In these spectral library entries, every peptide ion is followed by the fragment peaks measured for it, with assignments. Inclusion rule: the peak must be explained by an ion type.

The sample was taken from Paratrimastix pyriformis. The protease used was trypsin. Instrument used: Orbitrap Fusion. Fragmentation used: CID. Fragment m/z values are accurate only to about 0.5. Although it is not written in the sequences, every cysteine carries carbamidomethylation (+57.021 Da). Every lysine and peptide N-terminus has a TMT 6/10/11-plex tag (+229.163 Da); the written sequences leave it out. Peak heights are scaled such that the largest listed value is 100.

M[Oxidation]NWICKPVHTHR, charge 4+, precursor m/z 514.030
159.13=3 immonium W
175.12=3 y1
325.44=32 y5^2+
339.41=20 b3^2+
373.62=16 y6^2+
413.26=7 y3
463.30=4 a2
491.33=13 b2
550.27=15 y4
552.44=16 y7^2+
632.62=100 y8^2+
654.57=33 b6^2+
677.27=17 b3
678.39=6 b3 isotope
746.31=19 y6
747.42=8 y6 isotope
752.55=7 b8^2+
790.34=4 b4
Conf.: 0.99

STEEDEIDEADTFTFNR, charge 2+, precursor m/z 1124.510
537.28=5 y4
547.20=14 b3
548.25=6 b3 isotope
648.39=5 a4
684.24=8 y5
768.28=7 y6-17
785.38=100 y6
786.43=60 y6 isotope
791.40=87 b5
792.47=29 b5 isotope
892.50=7 a6
900.52=11 y7
920.37=24 b6
971.39=15 y8
1033.42=17 b7
1082.52=9 y9-18
1083.54=14 y9-17
1100.53=62 y9
1101.54=49 y9 isotope
1115.49=4 precursor-18^2+
1148.57=65 b8
1215.60=14 y10
1277.62=19 b9
1278.60=17 b9 isotope
1328.77=10 y11
1348.71=9 b10
1439.70=7 y12-18
1440.66=14 y12-17
1445.64=4 b11-18
1446.67=6 b11-17
1457.75=28 y12
1463.68=56 b11
1555.69=5 y13-17
1572.73=7 y13
1684.68=5 y14-17
1694.78=4 b13-17
1701.78=5 y14
Conf.: 0.99

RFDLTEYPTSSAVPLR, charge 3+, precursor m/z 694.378
324.64=52 b3^2+
385.30=29 y3
431.98=23 b5^2+
484.38=21 y4
496.19=100 b6^2+
555.54=21 y5
626.57=36 b8^2+
668.04=33 b9-18^2+
676.77=40 b9^2+
688.67=50 precursor-18^3+
729.48=48 y7
743.47=19 b4-18
799.53=21 b12^2+
830.53=31 y8
831.47=17 y8 isotope
927.49=77 y9
991.58=36 b6
992.69=19 b6 isotope
1090.68=16 y10
1154.65=32 b7
1155.61=26 b7 isotope
Conf.: 0.99

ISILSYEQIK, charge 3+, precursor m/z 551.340
376.44=82 y1
377.32=18 y1 isotope
445.05=19 b6-18^2+
454.03=6 b6^2+
455.56=5 y5^2+
489.48=29 y2
490.50=7 y2 isotope
499.03=2 y6^2+
509.49=3 b7-18^2+
518.60=37 b7^2+
543.47=4 b3
582.66=26 b8^2+
617.48=17 y3
618.62=5 y3 isotope
639.14=100 b9^2+
656.46=13 b4
657.65=4 b4 isotope
725.50=7 b5-18
726.57=2 b5-18 isotope
743.50=14 b5
744.56=5 b5 isotope
746.40=4 y4
747.46=1 y4 isotope
906.58=11 b6
1035.67=4 b7
1163.76=6 b8
1164.71=5 b8 isotope
Conf.: 0.99